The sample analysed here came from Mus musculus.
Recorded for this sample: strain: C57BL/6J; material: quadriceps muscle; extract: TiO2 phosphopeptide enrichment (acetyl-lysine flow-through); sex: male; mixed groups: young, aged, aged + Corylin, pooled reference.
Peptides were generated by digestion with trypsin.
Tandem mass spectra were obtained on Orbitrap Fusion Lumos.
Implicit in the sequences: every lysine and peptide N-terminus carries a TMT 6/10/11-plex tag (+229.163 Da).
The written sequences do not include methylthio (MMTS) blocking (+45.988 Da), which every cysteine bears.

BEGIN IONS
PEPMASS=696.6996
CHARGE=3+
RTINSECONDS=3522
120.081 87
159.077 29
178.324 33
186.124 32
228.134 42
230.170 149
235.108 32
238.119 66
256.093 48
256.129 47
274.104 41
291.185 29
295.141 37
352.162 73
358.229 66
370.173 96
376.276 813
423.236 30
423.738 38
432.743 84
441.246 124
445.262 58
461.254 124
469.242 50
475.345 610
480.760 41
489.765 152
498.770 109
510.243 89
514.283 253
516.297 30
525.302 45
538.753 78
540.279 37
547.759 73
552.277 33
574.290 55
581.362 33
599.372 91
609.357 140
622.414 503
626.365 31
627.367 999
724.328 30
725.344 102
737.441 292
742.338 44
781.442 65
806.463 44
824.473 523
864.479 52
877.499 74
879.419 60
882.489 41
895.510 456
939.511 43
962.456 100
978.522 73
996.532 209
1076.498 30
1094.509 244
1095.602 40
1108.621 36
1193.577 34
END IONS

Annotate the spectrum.
y1 +K = 376.276 | y2 +V = 475.345 | y3 +F = 622.414 | y4 +D = 737.441 | y5 +S = 824.473 | y6 +A = 895.510 | y9 +GGV = 1108.621 | b1 +Q = 358.229 | b2 +S = 445.262 | b4 +S(ph)L = 725.344 | b6 +PG = 879.419 | b9 +TGG = 1094.509 | b10 +V = 1193.577 | y5-H2O = 806.463 | y6-H2O = 877.499 | b3-H3PO4 = 514.283 | b4-H3PO4 = 627.367 | b6-H3PO4 = 781.442 | b7-H3PO4 = 882.489 | b7-H2O = 962.456 | b8-H3PO4 = 939.511 | b9-H3PO4 = 996.532 | b9-H2O = 1076.498 | b10-H3PO4 = 1095.602 | int. GT = 159.077 | int. GVA = 228.134 | int. PGT-H2O = 238.119 | int. ASD-H2O = 256.093 | int. PGT = 256.129 | int. ASD = 274.104 | int. PGTGG = 370.173 | int. PGTGGV = 469.242 | imm(F) = 120.081 | cleaved tag = 230.170

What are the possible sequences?
QSS(ph)LPGTGGVASDFVK (secure, 98%)